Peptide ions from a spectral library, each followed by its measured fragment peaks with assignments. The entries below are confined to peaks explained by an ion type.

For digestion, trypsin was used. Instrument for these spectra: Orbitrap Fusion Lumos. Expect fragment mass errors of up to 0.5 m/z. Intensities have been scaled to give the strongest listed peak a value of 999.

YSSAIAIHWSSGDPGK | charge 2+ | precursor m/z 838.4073
110.0 621 Imm-H
129.2 212 y1-H2O
130.1 215 y1-NH3
147.1 351 y1
159.1 246 Imm-W
186.2 225 y2-H2O
187.1 319 y2-NH3
204.1 917 y2
251.1 197 b2
301.3 999 y3
522.2 161 b5
630.3 125 y7-NH3
647.3 175 y7
670.2 330 y13 2+
833.4 172 y8
843.3 134 b8
Conf.: 0.99